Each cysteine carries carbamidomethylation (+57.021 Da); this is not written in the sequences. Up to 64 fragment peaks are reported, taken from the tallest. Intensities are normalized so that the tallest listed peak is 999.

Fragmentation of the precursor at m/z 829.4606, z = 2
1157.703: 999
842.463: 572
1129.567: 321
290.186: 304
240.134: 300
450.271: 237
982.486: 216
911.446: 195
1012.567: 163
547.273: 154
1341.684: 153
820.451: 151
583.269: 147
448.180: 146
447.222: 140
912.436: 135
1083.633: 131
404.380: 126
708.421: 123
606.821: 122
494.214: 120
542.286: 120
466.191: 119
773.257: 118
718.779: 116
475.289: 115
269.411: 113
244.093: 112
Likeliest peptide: ENEKPLVAVIDFGVK - 60%
Precursor neutral mass: 1656.907 Da
Peak annotations:
mz,ion
244.093,b2
450.271,y4
820.451,precursor-H2O^2+
1157.703,y11

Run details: Source species: Aquifex aeolicus. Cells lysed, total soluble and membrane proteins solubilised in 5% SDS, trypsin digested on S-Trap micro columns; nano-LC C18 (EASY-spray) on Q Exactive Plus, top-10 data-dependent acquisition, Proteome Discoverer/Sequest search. Conditions of this sample: strain: VF5; material: cells; medium: SME mineral medium with H2/CO2 and thiosulfate; time: late exponential phase; extract: soluble fraction. The proteins had been digested by trypsin. Ion dissociation was performed by HCD.